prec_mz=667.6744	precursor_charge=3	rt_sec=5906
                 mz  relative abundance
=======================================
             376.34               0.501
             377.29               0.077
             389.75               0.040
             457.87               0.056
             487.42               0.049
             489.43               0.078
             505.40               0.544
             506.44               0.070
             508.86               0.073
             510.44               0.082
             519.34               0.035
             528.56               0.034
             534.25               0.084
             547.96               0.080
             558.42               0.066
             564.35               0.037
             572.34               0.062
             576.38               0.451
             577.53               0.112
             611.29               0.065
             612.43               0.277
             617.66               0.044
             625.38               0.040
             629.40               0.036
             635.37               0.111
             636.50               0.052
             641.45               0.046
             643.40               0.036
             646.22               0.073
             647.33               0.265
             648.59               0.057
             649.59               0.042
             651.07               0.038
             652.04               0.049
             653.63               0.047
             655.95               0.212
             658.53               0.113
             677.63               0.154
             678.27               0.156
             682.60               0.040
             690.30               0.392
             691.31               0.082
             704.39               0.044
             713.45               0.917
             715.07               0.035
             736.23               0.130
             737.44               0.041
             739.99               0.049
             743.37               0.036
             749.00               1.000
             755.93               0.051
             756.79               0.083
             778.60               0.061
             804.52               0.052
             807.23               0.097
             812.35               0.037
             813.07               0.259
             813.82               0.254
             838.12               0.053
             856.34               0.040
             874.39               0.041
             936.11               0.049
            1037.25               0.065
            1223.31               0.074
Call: [TMT6plex]-MSELPSYGEMAAEK[TMT6plex], firm, 99%
Calculated mass: 2000.0000 Da
Bond coverage: 9 of 13
Protein: EH domain-binding protein 1 (EHBP1, Q8NDI1)
Protein positions: 882-895
Protein's organism: Homo sapiens
Order not shown by the fragments: M1-L4, P5-S6
Identified fragments:
| m/z | ion |
|---|---|
| 749.00 | b(12) 2+ |
| 505.40 | y(2) |
| 376.34 | y(1) |
| 576.38 | y(3) |
| 690.30 | b(4) |
| 612.43 | b(9) 2+ |
| 647.33 | y(4) |
| 678.27 | b(10) 2+ |
| 577.53 | y(3) isotope |
| 510.44 | b(7)-H2O 2+ |
| 691.31 | b(4) isotope |
| 547.96 | b(8) 2+ |
| 377.29 | y(1) isotope |
| 506.44 | y(2) isotope |
| 558.42 | y(3)-H2O |
| 778.60 | y(5) |
| 487.42 | y(2)-H2O |
| 874.39 | b(6) |
| 564.35 | y(8) 2+ |
| 629.40 | y(4)-H2O |
| 519.34 | b(7) 2+ |

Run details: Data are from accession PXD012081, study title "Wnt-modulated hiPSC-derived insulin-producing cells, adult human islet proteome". The sample material stems from Homo sapiens. Experimental condition: run type: fraction series; material: hiPSC-derived pancreatic endocrine cells and adult pancreatic islets (mixed in TMT pool); extract: basic pH reversed-phase peptide fraction. Peptides were generated by digestion with trypsin. Tandem mass spectra were obtained on Orbitrap Fusion by means of CID fragmentation. Fragment m/z values are accurate only to about 0.5.